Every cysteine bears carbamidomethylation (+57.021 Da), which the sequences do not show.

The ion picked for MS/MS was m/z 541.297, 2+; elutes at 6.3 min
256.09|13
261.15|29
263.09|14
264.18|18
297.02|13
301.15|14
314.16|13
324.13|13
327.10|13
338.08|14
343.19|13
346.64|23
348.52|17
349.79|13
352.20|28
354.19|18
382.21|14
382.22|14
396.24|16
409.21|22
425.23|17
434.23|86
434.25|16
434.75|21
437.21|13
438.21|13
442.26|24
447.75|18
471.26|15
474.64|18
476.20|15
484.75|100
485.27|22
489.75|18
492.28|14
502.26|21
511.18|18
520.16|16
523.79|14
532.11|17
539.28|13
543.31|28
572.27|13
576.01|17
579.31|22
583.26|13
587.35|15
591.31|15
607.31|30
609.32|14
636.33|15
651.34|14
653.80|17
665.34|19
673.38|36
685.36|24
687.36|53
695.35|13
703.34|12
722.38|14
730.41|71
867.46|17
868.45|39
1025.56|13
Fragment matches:
y4-NH3: 343.19
b3: 352.20
b4: 409.21
y9-H2O^2: 425.23
y9^2: 434.23
internal-HGIE: 437.21
y10^2: 484.75
b6: 651.34
y7: 673.38
b7: 722.38
y8: 730.41
y9: 867.46
Possible identities:
#1 ITHGIEAVGGK (confidence 0.99)
Matched intensity: 32%
Cleavages seen: 6 of 10
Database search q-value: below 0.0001
Neutral mass: 1080.579 Da
Order not fixed by the main ion series: I5-E6, V8-K11

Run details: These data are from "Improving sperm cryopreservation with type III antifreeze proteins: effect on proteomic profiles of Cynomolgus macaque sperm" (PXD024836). Sample details: organism: Macaca fascicularis; material: sperm. Digestion of the proteins employed trypsin. Acquisition instrument: timsTOF Pro.